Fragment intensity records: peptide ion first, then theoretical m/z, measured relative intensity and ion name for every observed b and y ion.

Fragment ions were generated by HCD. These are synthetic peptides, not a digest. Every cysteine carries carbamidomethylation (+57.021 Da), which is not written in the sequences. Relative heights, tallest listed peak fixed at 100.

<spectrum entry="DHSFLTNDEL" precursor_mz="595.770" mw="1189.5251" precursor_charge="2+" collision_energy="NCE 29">
<masses>132.102 253.093 261.145 300.642 340.125 351.166 376.171 408.188 465.701 487.194 490.214 530.223 591.262 600.278 701.325 815.368 930.395 1059.438</masses>
<heights>54 32 6 1 22 4 5 4 18 48 3 1 6 100 39 24 88 53</heights>
<assignment>"y(1)" "b(2)" "y(2)" "b(5)++" "b(3)" "b(6)++" "y(3)" "b(7)++" "b(8)++" "b(4)" "y(4)" "b(9)++" "y(5)" "b(5)" "b(6)" "b(7)" "b(8)" "b(9)"</assignment>
</spectrum>

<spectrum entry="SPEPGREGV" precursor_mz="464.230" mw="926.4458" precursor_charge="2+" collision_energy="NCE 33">
<masses>118.086 175.108 185.092 304.150 307.666 314.135 405.691 420.714 460.251 517.273 614.326 624.310 743.368 753.353 810.374 840.421</masses>
<heights>1 1 21 1 10 8 1 5 1 6 100 1 18 1 1 2</heights>
<assignment>"y(1)" "y(2)" "b(2)" "y(3)" "y(6)++" "b(3)" "b(8)++" "y(8)++" "y(4)" "y(5)" "y(6)" "b(6)" "y(7)" "b(7)" "b(8)" "y(8)"</assignment>
</spectrum>

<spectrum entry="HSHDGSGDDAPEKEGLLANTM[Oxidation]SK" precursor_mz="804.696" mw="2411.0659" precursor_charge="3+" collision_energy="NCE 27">
<masses>225.098 234.145 362.157 381.180 454.660 477.184 482.228 490.179 596.271 604.321 667.308 717.369 731.795 752.887 780.392 810.401 816.848 873.390 908.313 908.908 950.498 968.452 979.350 1079.540 1094.495 1138.011 1205.445</masses>
<heights>100 16 11 24 18 28 16 22 14 33 48 56 41 81 45 22 31 16 50 15 51 37 69 23 99 16 25</heights>
<assignment>"b(2)" "y(2)" "b(3)" "y(3)" "b(9)++" "b(4)" "y(4)" "b(10)++" "y(5)" "y(11)++" "y(6)" "y(13)++" "b(14)++" "y(14)++" "y(7)" "y(15)++" "b(16)++" "b(17)++" "b(9)" "b(18)++" "y(9)" "y(19)++" "b(10)" "y(10)" "y(21)++" "y(22)++" "b(12)"</assignment>
</spectrum>

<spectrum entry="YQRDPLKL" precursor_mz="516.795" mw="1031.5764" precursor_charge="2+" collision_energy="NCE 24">
<masses>132.102 260.197 292.129 330.659 373.281 387.201 435.264 448.230 451.248 470.334 563.257 585.361 660.310 741.462 773.394 901.489</masses>
<heights>2 28 3 1 1 2 2 1 46 58 83 1 3 4 100 3</heights>
<assignment>"y(1)" "y(2)" "b(2)" "b(5)++" "y(3)" "b(6)++" "y(7)++" "b(3)" "b(7)++" "y(4)" "b(4)" "y(5)" "b(5)" "y(6)" "b(6)" "b(7)"</assignment>
</spectrum>

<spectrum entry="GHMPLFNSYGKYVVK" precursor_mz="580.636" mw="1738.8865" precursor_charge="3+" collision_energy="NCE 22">
<masses>147.113 195.088 246.181 326.128 345.250 399.192 428.750 442.708 472.266 508.313 529.287 536.265 602.822 659.364 683.333 693.429 698.329 707.890 747.864 773.410 797.398 856.493 884.408 943.525 1057.568</masses>
<heights>8 43 2 34 1 1 1 2 3 1 4 6 3 1 2 10 1 100 6 80 12 4 4 5 1</heights>
<assignment>"y(1)" "b(2)" "y(2)" "b(3)" "y(3)" "b(7)++" "y(7)++" "b(8)++" "y(8)++" "y(4)" "y(9)++" "b(5)" "y(10)++" "y(11)++" "b(6)" "y(6)" "b(12)++" "y(12)++" "b(13)++" "y(13)++" "b(14)++" "y(7)" "b(8)" "y(8)" "y(9)"</assignment>
</spectrum>

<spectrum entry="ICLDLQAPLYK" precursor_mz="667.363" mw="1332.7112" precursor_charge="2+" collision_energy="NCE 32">
<masses>147.113 274.122 310.176 387.206 423.260 502.233 520.313 591.350 610.821 719.409 814.413 832.493 947.520 1060.604 1220.634</masses>
<heights>12 76 24 5 3 14 100 40 2 18 3 26 56 63 16</heights>
<assignment>"y(1)" "b(2)" "y(2)" "b(3)" "y(3)" "b(4)" "y(4)" "y(5)" "y(10)++" "y(6)" "b(7)" "y(7)" "y(8)" "y(9)" "y(10)"</assignment>
</spectrum>

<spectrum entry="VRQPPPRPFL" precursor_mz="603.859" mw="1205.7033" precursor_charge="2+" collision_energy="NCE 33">
<masses>132.102 256.177 279.170 289.674 376.223 384.235 412.245 416.251 481.288 538.312 554.325 578.341 629.377 726.430 823.482 831.495 951.541</masses>
<heights>5 40 5 3 21 31 11 42 5 7 4 4 6 24 100 4 36</heights>
<assignment>"y(1)" "b(2)" "y(2)" "b(5)++" "y(3)" "b(3)" "y(7)++" "b(7)++" "b(4)" "b(9)++" "y(9)++" "b(5)" "y(5)" "y(6)" "y(7)" "b(7)" "y(8)"</assignment>
</spectrum>

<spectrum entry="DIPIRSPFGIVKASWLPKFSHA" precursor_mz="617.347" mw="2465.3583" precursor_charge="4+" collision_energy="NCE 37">
<masses>227.114 229.118 314.146 343.685 461.214 495.286 572.301 589.309 636.348 686.362 746.756 747.424 799.446 983.531 985.525 1143.595</masses>
<heights>27 23 15 17 10 6 14 14 22 100 21 9 13 8 11 11</heights>
<assignment>"y(2)" "b(2)" "y(3)" "y(6)++" "y(4)" "y(13)+++" "y(10)++" "y(5)" "y(11)++" "y(6)" "y(20)+++" "b(20)+++" "y(7)" "b(9)" "y(8)" "y(10)"</assignment>
</spectrum>

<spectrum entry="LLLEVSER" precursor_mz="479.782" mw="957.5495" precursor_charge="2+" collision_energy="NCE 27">
<masses>175.119 227.175 245.635 304.162 310.156 340.259 366.698 391.194 423.240 469.302 490.262 568.370 619.305 732.389 845.473</masses>
<heights>4 69 1 2 1 6 11 14 2 3 33 1 43 100 11</heights>
<assignment>"y(1)" "b(2)" "y(4)++" "y(2)" "y(5)++" "b(3)" "y(6)++" "y(3)" "y(7)++" "b(4)" "y(4)" "b(5)" "y(5)" "y(6)" "y(7)"</assignment>
</spectrum>

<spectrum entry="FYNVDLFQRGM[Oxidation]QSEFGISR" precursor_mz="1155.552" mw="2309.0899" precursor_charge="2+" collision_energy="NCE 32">
<masses>175.119 262.151 311.139 425.182 432.257 524.250 579.325 795.400 836.417 923.458 1127.515 1183.589</masses>
<heights>45 21 29 51 13 23 71 31 100 17 15 28</heights>
<assignment>"y(1)" "y(2)" "b(2)" "b(3)" "y(4)" "b(4)" "y(5)" "y(7)" "y(14)++" "y(8)" "y(10)" "b(9)"</assignment>
</spectrum>

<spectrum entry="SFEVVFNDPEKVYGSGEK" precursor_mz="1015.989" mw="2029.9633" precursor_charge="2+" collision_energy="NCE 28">
<masses>235.108 333.177 364.150 420.209 463.219 477.230 562.287 640.294 735.349 739.362 938.425 1093.552</masses>
<heights>41 10 92 11 100 33 39 32 14 12 15 57</heights>
<assignment>"b(2)" "y(3)" "b(3)" "y(4)" "b(4)" "y(5)" "b(5)" "y(6)" "y(13)++" "y(7)" "b(8)" "y(10)"</assignment>
</spectrum>